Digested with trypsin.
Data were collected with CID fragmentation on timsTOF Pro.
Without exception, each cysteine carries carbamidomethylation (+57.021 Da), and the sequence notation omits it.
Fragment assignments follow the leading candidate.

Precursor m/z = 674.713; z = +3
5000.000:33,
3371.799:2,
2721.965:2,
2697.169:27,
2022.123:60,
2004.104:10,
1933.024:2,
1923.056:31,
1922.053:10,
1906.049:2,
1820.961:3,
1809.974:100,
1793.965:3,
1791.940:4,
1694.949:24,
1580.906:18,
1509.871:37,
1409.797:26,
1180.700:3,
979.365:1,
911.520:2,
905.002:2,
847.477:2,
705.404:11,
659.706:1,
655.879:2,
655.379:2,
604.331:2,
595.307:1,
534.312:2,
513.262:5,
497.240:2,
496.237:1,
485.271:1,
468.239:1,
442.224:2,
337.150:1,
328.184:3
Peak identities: 328.184 (b3), 442.224 (b4), 496.237 (b5-NH3), 513.262 (b5), 534.312 (y9++), 595.307 (b6-NH3), 604.331 (b11++), 705.404 (y12++), 847.477 (y15++), 905.002 (y16++), 911.520 (y8), 1180.700 (y10), 1409.797 (y12), 1791.940 (y16-NH3), 1922.053 (y17), 1923.056 (y17 M+1)
Match: VLDNAVTQIRPLQQQGIK at M+1
Reliability: 0.90
Modifications: none | Precursor neutral mass: 2021.117 Da (M+1 peak) | Stretches of unproven order: T7-Q8, L12-K18